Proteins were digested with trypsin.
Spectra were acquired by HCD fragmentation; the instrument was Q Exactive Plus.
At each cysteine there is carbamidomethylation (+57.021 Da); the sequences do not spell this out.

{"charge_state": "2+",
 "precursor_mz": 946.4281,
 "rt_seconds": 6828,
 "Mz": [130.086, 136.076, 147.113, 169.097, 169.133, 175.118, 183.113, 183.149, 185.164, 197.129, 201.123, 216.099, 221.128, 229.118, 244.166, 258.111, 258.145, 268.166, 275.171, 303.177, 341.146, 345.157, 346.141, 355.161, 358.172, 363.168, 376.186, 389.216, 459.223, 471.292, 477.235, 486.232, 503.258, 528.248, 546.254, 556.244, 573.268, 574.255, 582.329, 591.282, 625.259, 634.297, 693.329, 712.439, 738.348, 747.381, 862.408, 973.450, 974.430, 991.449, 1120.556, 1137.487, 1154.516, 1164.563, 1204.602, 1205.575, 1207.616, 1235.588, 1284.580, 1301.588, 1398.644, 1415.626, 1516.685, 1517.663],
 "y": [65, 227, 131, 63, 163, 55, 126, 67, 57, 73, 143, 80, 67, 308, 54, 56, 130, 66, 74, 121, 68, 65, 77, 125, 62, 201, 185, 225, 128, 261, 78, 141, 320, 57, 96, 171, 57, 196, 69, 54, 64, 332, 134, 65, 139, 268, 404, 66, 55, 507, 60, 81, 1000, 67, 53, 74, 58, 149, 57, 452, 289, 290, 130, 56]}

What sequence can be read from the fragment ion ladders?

Charge 2+ and m/z 946.4281 put the neutral mass of the precursor at 1890.842 Da.

Start at 19.018 (water plus a proton) and follow the y series from the C-terminus:
y1 147.113: +128.095 = K
y2 275.171: +128.058 = Q
y3 389.216: +114.045 = N
y4 503.258: +114.042 = N
y5 634.297: +131.039 = M
y6 747.381: +113.084 = L/I
y7 862.408: +115.027 = D
y8 991.449: +129.041 = E
y9 1154.516: +163.067 = Y
y10 1301.588: +147.072 = F
y11 1415.626: +114.038 = N
y12 1516.685: +101.059 = T
Gap between the last y ion and the whole peptide (MH+): 375.16 = a gap, left open

b series, N-terminal end first, starting from the mass of a proton (1.007):
b2 229.118: +228.111 = a mass that would fit D + L/I, or E + V, or M + P
b3 376.186: +147.068 = F
b4 477.235: +101.049 = T
b5 591.282: +114.047 = N
b6 738.348: +147.066 = F

Together the steps give <228.111>FTNFYEDLMNNQK, with each open stretch written as its mass. L is written for L/I.

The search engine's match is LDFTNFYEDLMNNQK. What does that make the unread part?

LD weighs 228.111, for the gap of 228.111.
The whole peptide comes to 1890.846 Da, against 1890.842 measured.

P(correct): 0.99
Ions assigned:
147.11 → y1
275.17 → y2
389.22 → y3
503.26 → y4
634.30 → y5
747.38 → y6
862.41 → y7
991.45 → y8
1154.52 → y9
1301.59 → y10
1415.63 → y11
1516.69 → y12
229.12 → b2
376.19 → b3
477.24 → b4
591.28 → b5
738.35 → b6
130.09 → y1-NH3
258.15 → y2-NH3
486.23 → y4-NH3
973.45 → y8-H2O
974.43 → y8-NH3
1137.49 → y9-NH3
358.17 → b3-H2O
459.22 → b4-H2O
573.27 → b5-H2O
574.26 → b5-NH3
201.12 → a2
216.10 → internal TN
345.16 → internal FTN-H2O
363.17 → internal FTN
136.08 → imm Y